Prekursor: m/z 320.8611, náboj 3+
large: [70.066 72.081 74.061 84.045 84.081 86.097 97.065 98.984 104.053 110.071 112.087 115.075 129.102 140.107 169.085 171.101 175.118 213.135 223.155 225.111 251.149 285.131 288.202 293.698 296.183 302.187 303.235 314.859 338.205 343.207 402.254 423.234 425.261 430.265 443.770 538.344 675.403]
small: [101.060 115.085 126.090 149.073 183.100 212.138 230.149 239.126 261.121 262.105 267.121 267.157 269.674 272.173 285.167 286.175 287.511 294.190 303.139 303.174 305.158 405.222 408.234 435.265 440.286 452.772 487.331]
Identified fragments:
m/z 74.061: a(1)
m/z 86.097: imm L/I
m/z 110.071: imm H
m/z 112.087: imm R-NH3
m/z 175.118: y(1)
m/z 213.135: y(3)²⁺
m/z 223.155: HL-CO internal
m/z 251.149: HL internal
m/z 269.674: y(4)²⁺
m/z 286.175: b(2)
m/z 288.202: y(2)
m/z 314.859: precursor-H2O³⁺
m/z 338.205: y(5)²⁺
m/z 405.222: b(3)-H2O
m/z 408.234: y(3)-NH3
m/z 423.234: b(3)
m/z 425.261: y(3)
m/z 430.265: y(6)²⁺
m/z 538.344: y(4)
m/z 675.403: y(5)
Candidate: TK(+56.03)HLHLR, good, 90%
Elemental formula: C43H73N15O10; Share of listed intensity explained: 54%; Bond coverage: 6 of 6; Source protein: Leukotriene A-4 hydrolase (LTA4H, P09960); Position in protein: 19-25; Protein's organism: Homo sapiens; Observed mass: 959.561 Da; Order taken from the database: none

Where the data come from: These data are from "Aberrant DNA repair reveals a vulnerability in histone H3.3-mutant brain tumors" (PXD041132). The sample derives from Homo sapiens. Sample details: strain: U2OS; material: cells (histone gel bands from total extract). The enzyme used for digestion was trypsin. For these measurements the instrument was Q Exactive HF and fragmentation was done by HCD.